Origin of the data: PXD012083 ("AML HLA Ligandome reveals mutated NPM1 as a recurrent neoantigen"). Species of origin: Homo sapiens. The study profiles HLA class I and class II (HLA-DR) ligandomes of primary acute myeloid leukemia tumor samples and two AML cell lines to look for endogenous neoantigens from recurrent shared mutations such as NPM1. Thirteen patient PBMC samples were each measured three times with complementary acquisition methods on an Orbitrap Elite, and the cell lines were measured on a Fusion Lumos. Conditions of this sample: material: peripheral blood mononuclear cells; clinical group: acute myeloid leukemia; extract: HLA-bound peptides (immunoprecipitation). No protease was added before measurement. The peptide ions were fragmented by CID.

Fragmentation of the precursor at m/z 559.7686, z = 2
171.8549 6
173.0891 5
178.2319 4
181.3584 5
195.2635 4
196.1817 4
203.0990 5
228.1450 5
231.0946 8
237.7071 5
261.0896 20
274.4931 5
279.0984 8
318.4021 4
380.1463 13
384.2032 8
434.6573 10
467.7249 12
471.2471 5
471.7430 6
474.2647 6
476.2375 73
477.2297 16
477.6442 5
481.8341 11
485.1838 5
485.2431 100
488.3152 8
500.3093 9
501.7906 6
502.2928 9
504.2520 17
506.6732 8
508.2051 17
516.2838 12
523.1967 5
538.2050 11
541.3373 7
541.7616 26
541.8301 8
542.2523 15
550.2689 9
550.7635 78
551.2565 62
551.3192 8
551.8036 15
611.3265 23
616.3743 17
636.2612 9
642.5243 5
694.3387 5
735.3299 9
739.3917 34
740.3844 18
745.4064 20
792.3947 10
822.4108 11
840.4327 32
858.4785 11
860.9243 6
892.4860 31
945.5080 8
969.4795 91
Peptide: VFHVQQTEM - confident
Modified residues: none
Chemical formula: C49H75N13O15S
Mass error: +0.0 ppm
Backbone bonds with an ion: 6 of 8
Observed mass: 1117.523 Da
Order not fixed by the main ion series: V1-H3
Annotation: int. TE (231.09); y2-H2O (261.09); y2 (279.10); y3 (380.15); b3 (384.20); b8-H2O^2 (476.24); b8^2 (485.24); y4 (508.21); parent-H2O^2 (550.76); parent-NH3^2 (551.26); b5 (611.33); y5 (636.26); y6 (735.33); b6 (739.39); b7-H2O (822.41); b7 (840.43); b8 (969.48)